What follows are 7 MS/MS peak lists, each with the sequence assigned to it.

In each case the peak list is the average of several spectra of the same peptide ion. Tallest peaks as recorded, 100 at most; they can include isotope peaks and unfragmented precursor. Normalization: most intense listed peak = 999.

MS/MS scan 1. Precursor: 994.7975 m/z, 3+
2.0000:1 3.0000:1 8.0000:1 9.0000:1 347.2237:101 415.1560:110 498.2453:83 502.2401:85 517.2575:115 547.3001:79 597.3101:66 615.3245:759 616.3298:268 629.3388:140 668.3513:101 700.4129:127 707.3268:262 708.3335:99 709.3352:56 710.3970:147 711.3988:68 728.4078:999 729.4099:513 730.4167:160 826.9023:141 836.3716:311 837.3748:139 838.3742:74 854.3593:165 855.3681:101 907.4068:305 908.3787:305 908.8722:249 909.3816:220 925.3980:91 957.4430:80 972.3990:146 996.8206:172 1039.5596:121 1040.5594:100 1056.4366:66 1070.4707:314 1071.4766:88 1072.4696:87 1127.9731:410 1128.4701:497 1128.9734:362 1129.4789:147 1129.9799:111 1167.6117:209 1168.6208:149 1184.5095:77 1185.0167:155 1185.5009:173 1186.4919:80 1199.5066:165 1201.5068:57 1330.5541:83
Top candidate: VISSEVIPDVQPAMDAMEYAEC(cam)EATVK
Assignment confidence: strong
Runners-up: none
Marked peaks: 347.2237 [y3+], 415.1560 [int PAMD], 498.2453 [b5-H2O+], 547.3001 [y5+], 597.3101 [b6-H2O+], 615.3245 [b6+], 616.3298 [b6+ M+1], 700.4129 [a7+], 707.3268 [y6+], 708.3335 [y6+ M+1], 709.3352 [y6+ M+2], 710.3970 [b7-H2O+], 711.3988 [b7-H2O+ M+1], 728.4078 [b7+], 729.4099 [b7+ M+1], 730.4167 [b7+ M+2], 836.3716 [y7+], 837.3748 [y7+ M+1], 838.3742 [y7+ M+2], 907.4068 [y8+], 908.3787 [y16++], 908.8722 [y16++ M+1], 909.3816 [y16++ M+2], 972.3990 [y17++], 1039.5596 [b10+], 1040.5594 [b10+ M+1], 1070.4707 [y9+], 1071.4766 [y9+ M+1], 1072.4696 [y9+ M+2], 1127.9731 [y20++], 1128.4701 [y20++ M+1], 1128.9734 [y20++ M+2], 1129.4789 [y20++ M+3], 1167.6117 [b11+], 1168.6208 [b11+ M+1], 1184.5095 [y21++], 1185.0167 [y21++ M+1], 1185.5009 [y21++ M+2], 1199.5066 [y10+], 1330.5541 [y11+]

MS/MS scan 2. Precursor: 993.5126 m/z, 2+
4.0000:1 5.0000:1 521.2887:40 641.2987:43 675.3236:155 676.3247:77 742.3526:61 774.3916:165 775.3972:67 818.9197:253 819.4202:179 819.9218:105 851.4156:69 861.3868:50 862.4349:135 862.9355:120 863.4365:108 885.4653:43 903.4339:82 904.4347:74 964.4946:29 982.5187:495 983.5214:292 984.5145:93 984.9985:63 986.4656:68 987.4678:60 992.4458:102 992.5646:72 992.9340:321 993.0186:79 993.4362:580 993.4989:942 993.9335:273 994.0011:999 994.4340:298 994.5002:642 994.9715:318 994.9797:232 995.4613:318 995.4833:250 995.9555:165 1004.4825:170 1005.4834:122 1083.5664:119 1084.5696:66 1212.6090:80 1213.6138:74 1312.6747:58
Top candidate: YVSPEVVETPPSGEGVALR
Assignment confidence: strong
Runners-up: none
Marked peaks: 675.3236 [b6+], 676.3247 [b6+ M+1], 774.3916 [b7+], 775.3972 [b7+ M+1], 818.9197 [y16++], 819.4202 [y16++ M+1], 819.9218 [y16++ M+2], 862.4349 [y17++], 862.9355 [y17++ M+1], 863.4365 [y17++ M+2], 885.4653 [y9+], 903.4339 [b8+], 904.4347 [b8+ M+1], 982.5187 [y10+], 983.5214 [y10+ M+1], 984.5145 [y10+ M+2], 986.4656 [b9-H2O+], 987.4678 [b9-H2O+ M+1], 993.4989 [parent++], 994.0011 [parent++ M+1], 994.5002 [parent++ M+2], 1004.4825 [b9+], 1005.4834 [b9+ M+1], 1083.5664 [y11+], 1084.5696 [y11+ M+1], 1212.6090 [y12+], 1213.6138 [y12+ M+1]

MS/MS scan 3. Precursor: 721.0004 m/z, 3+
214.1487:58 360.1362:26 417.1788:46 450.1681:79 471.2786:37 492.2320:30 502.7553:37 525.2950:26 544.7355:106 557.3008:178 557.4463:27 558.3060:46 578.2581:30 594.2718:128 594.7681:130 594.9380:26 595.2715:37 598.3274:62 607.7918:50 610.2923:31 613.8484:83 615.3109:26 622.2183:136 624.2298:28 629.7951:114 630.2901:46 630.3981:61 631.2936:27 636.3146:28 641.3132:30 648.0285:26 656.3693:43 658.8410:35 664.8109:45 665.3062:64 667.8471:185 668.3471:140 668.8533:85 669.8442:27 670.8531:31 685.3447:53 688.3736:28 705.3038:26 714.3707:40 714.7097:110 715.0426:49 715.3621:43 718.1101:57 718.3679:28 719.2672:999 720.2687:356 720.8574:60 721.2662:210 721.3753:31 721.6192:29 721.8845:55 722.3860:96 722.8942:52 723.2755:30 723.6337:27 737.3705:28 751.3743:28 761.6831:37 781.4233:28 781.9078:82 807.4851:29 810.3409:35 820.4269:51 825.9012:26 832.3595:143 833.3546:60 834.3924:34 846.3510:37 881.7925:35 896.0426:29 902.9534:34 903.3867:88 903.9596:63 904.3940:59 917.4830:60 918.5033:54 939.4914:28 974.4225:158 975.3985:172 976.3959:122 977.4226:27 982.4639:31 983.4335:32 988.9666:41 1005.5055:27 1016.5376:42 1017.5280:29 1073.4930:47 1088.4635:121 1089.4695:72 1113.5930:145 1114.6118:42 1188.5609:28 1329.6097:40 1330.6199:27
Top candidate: VGGPGEGYEELVAALPGDDC(cam)R
Assignment confidence: strong
Runners-up: none
Marked peaks: 360.1362 [y6++], 450.1681 [y3+], 622.2183 [y5+], 719.2672 [y6+], 720.2687 [y6+ M+1], 721.2662 [y6+ M+2], 832.3595 [y7+], 833.3546 [y7+ M+1], 846.3510 [b9+], 903.3867 [y8+], 904.3940 [y8+ M+1], 974.4225 [y9+], 975.3985 [b10+], 976.3959 [b10+ M+1], 1073.4930 [y10+], 1088.4635 [b11+], 1089.4695 [b11+ M+1], 1329.6097 [b14+], 1330.6199 [b14+ M+1]

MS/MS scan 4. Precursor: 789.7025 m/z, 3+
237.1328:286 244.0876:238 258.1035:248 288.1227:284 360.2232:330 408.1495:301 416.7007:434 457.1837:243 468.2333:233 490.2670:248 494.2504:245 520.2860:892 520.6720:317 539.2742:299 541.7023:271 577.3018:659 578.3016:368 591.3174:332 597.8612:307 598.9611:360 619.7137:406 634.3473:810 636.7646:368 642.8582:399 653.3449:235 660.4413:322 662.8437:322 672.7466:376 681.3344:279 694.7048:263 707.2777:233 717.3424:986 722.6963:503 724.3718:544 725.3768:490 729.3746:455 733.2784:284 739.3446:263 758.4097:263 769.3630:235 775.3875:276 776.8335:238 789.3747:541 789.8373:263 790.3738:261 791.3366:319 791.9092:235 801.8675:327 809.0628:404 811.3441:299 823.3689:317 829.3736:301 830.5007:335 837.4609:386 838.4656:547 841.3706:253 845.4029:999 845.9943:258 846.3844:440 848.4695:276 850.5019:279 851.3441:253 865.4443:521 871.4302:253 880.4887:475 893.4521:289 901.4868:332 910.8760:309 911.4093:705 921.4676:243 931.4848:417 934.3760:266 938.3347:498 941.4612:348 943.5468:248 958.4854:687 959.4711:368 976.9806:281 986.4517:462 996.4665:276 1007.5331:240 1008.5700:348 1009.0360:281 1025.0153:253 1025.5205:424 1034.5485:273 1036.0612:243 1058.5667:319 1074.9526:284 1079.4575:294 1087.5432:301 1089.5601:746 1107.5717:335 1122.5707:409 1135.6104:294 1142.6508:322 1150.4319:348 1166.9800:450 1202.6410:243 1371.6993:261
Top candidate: WTMWEMMTAQLIQNNDNIK
Assignment confidence: strong
Runners-up: none
Marked peaks: 591.3174 [y10-H2O++], 717.3424 [y6+], 845.4029 [y7+], 941.4612 [y8-NH3+], 958.4854 [y8+], 1150.4319 [b9-H2O+], 1371.6993 [y12+]

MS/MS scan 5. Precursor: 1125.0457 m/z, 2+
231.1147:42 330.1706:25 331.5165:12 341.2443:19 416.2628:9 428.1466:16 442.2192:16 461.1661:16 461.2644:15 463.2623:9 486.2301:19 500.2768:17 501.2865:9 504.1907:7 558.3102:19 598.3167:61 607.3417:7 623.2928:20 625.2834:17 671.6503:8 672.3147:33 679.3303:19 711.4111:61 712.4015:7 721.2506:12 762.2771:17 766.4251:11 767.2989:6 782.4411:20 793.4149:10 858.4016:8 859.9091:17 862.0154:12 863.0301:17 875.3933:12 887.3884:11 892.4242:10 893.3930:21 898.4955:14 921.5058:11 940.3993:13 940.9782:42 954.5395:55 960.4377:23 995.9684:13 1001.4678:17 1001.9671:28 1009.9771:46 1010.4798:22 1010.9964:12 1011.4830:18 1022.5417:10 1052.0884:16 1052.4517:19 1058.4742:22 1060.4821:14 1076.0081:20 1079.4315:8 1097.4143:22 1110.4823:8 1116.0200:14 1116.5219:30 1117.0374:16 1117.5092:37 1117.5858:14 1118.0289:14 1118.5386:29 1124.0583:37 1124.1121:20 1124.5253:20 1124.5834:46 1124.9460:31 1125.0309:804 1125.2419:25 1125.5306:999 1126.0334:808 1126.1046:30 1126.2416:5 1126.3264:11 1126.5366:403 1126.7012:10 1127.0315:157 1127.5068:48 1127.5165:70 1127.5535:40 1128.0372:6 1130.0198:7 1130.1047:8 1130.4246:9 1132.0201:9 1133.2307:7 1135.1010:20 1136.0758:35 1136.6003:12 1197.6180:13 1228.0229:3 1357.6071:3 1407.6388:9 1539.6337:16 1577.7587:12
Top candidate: VMVIGGDGYC(cam)GWATALHLSNK
Assignment confidence: very strong
Runners-up: none
Marked peaks: 231.1147 [b2+], 330.1706 [y3-H2O+], 461.2644 [y4+], 500.2768 [b5+], 501.2865 [b5+ M+1], 598.3167 [y5+], 672.3147 [b7+], 679.3303 [y12++], 711.4111 [y6+], 782.4411 [y7+], 875.3933 [y16++], 892.4242 [b9+], 954.5395 [y9+], 960.4377 [y18++], 1001.4678 [y19-NH3++], 1001.9671 [y19-NH3++ M+1], 1009.9771 [y19++], 1010.4798 [y19++ M+1], 1010.9964 [y19++ M+2], 1011.4830 [y19++ M+3], 1052.4517 [b10+], 1116.0200 [parent-H2O++], 1116.5219 [parent-NH3++], 1117.0374 [parent-NH3++ M+1], 1125.0309 [parent++], 1125.5306 [parent++ M+1], 1126.0334 [parent++ M+2], 1197.6180 [y11+], 1357.6071 [y12+], 1577.7587 [y14+]

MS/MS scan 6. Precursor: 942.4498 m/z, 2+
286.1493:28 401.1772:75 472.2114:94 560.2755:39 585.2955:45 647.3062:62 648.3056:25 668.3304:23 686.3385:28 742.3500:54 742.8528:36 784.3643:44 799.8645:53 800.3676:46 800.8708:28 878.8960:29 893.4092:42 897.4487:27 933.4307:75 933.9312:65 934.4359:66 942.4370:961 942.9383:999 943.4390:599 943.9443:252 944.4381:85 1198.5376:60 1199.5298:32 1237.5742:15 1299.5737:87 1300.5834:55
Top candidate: VWDALTGDELHSFEHK
Assignment confidence: very strong
Runners-up: none
Marked peaks: 286.1493 [b2+], 401.1772 [b3+], 472.2114 [b4+], 560.2755 [y4+], 585.2955 [b5+], 647.3062 [y5+], 648.3056 [y5+ M+1], 668.3304 [b6-H2O+], 686.3385 [b6+], 742.3500 [y13++], 742.8528 [y13++ M+1], 784.3643 [y6+], 799.8645 [y14++], 800.3676 [y14++ M+1], 800.8708 [y14++ M+2], 897.4487 [y7+], 933.4307 [parent-H2O++], 933.9312 [parent-H2O++ M+1], 934.4359 [parent-H2O++ M+2], 942.4370 [parent++], 942.9383 [parent++ M+1], 943.4390 [parent++ M+2], 943.9443 [parent++ M+3], 1198.5376 [y10+], 1199.5298 [y10+ M+1], 1237.5742 [b11+], 1299.5737 [y11+], 1300.5834 [y11+ M+1]

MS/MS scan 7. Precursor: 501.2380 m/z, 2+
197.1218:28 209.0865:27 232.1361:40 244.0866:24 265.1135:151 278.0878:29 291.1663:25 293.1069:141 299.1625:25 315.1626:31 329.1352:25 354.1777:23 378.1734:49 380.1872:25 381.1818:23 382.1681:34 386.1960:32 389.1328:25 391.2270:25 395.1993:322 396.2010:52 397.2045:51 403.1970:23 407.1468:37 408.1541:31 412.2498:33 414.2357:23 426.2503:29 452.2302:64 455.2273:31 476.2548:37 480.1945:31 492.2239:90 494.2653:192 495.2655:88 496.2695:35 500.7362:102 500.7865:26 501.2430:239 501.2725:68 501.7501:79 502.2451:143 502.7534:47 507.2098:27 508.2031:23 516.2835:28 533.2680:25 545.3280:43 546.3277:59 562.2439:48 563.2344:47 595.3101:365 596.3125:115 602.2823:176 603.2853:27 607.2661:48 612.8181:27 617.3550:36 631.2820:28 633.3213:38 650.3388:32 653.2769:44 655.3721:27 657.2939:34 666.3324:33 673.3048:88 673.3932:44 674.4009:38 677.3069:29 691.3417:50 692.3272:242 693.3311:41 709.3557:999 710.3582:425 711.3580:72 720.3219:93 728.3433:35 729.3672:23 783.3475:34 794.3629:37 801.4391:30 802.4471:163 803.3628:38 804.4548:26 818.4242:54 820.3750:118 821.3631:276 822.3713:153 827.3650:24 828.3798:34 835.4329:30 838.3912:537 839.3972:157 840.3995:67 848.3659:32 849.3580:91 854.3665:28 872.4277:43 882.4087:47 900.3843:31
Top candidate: YENTVYGR
Assignment confidence: very strong
Runners-up: none
Marked peaks: 232.1361 [y2+], 244.0866 [int EN], 265.1135 [a2+], 293.1069 [b2+], 315.1626 [int NTV], 378.1734 [y3-NH3+], 389.1328 [b3-H2O+], 395.1993 [y3+], 396.2010 [y3+ M+1], 407.1468 [b3+], 476.2548 [y4-H2O+], 480.1945 [a4+], 492.2239 [parent-H2O++], 494.2653 [y4+], 495.2655 [y4+ M+1], 496.2695 [y4+ M+2], 508.2031 [b4+], 595.3101 [y5+], 596.3125 [y5+ M+1], 607.2661 [b5+], 691.3417 [y6-H2O+], 692.3272 [y6-NH3+], 693.3311 [y6-NH3+ M+1], 709.3557 [y6+], 710.3582 [y6+ M+1], 711.3580 [y6+ M+2], 820.3750 [y7-H2O+], 821.3631 [y7-NH3+], 822.3713 [y7-NH3+ M+1], 827.3650 [b7+], 838.3912 [y7+], 839.3972 [y7+ M+1], 840.3995 [y7+ M+2]

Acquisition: The analysed material came from Zea mays. Tandem mass spectra were obtained by CID.